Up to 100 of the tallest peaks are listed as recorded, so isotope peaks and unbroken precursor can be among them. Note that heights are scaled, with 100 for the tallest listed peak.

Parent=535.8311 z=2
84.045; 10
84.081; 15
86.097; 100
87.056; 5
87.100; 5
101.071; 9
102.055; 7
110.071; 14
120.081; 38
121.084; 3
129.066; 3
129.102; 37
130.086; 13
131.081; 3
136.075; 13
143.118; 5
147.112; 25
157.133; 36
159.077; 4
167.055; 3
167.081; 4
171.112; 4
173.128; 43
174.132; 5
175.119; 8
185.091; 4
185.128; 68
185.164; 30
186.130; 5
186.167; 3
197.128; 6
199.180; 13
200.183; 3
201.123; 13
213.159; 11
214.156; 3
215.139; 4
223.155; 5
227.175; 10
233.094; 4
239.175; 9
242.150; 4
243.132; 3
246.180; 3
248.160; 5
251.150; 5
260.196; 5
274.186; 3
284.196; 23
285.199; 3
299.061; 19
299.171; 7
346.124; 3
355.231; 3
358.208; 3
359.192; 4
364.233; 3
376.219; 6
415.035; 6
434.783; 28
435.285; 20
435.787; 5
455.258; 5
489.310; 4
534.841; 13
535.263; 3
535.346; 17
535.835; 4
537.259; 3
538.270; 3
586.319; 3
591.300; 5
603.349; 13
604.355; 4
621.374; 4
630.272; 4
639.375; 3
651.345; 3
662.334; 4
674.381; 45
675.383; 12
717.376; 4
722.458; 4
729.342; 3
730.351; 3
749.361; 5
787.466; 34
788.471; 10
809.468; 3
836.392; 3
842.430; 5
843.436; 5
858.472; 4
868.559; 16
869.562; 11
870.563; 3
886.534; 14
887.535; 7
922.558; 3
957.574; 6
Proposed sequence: LAVIANLQTK [very strong]
Chemical formula: C48H87N13O14
Bond coverage: 8 of 9
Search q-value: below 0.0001
Measured neutral mass: 1069.648 Da
Ion assignments:
m/z 84.05: immonium Q-NH3
m/z 84.08: immonium K-NH3
m/z 86.10: immonium L/I
m/z 87.06: immonium N
m/z 87.10: immonium L/I M+1
m/z 101.07: immonium Q
m/z 129.10: y1-H2O
m/z 130.09: y1-NH3
m/z 143.12: int(AV-CO)
m/z 147.11: y1
m/z 157.13: a2
m/z 171.11: int(AV)
m/z 185.13: b2
m/z 185.16: int(VI-CO)
m/z 186.13: b2 M+1
m/z 186.17: int(VI-CO) M+1
m/z 213.16: int(VI)
m/z 214.16: int(LQ-CO)
m/z 242.15: int(LQ)
m/z 248.16: y2
m/z 284.20: b3
m/z 285.20: b3 M+1
m/z 299.17: int(IAN)
m/z 355.23: int(AVIA)
m/z 358.21: y3-H2O
m/z 359.19: y3-NH3
m/z 376.22: y3
m/z 535.84: prec²⁺
m/z 586.32: y5-NH3
m/z 603.35: y5
m/z 604.36: y5 M+1
m/z 674.38: y6
m/z 675.38: y6 M+1
m/z 787.47: y7
m/z 788.47: y7 M+1
m/z 886.53: y8
m/z 887.54: y8 M+1
m/z 957.57: y9

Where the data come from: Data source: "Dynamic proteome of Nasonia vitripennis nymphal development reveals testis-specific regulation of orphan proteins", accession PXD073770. The sample comes from Nasonia vitripennis. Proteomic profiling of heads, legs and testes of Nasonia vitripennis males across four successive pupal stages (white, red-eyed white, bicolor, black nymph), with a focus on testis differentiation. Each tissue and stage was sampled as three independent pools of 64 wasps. The digestion used trypsin. The mass spectrometer used for acquisition was Q Exactive HF.